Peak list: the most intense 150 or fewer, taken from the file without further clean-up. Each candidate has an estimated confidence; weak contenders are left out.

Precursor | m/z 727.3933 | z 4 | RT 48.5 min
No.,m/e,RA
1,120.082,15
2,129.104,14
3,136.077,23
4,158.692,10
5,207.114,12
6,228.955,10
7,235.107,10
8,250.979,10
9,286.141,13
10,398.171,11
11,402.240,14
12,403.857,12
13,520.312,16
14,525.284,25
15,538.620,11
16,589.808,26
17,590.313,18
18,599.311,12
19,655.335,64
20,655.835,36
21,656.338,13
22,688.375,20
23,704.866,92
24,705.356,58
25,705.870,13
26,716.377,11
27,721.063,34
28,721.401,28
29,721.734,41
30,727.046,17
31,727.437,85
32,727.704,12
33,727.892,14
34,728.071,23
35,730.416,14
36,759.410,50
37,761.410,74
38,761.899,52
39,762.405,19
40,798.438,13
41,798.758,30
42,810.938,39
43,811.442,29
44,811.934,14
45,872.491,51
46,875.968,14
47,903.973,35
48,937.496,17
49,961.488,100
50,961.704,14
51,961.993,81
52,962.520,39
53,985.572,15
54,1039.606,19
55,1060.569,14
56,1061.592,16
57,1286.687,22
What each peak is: 525.284 y(10)++ | 589.808 y(11)++ | 655.335 y(12)++ | 704.866 y(13)++ | 761.410 y(14)++ | 810.938 y(15)++ | 903.973 y(17)++ | 961.488 y(18)++ | 688.375 b(6) | 759.410 b(7) | 872.491 b(8) | 985.572 b(9) | 1286.687 b(12) | 798.758 b(22)+++ | 286.141 LDG internal | 590.313 y(11)++ isotope | 655.835 y(12)++ isotope | 656.338 y(12)++ 2nd isotope | 811.442 y(15)++ isotope | 961.993 y(18)++ isotope
Putative peptide: KLSDMLALLDGEVLVMEGGREHAVAPR
Posterior probability: 0.90
Chemical formula: C125H212N36O39S2
Theoretical neutral mass: 2905.5154 Da
Precursor mass error: +9.9 ppm
Bonds covered: 12 of 26
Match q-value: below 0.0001
Source protein: Molybdopterin-guanine dinucleotide biosynthesis protein MobB (C3Y92_14780, A0A4P6HQI0)
Observed mass: 2905.544 Da

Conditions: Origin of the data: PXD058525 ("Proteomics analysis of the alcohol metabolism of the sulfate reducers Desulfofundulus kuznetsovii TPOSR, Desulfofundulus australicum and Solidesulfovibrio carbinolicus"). Recorded for this sample: material: cells; genotype: wild type; treatment: electron donor: methanol; dose: 20 mM; medium: sulfate basal medium with cobalt and vitamin B12; time: mid-exponential phase. For digestion, trypsin was used. These are HCD spectra acquired on Orbitrap Exploris 480.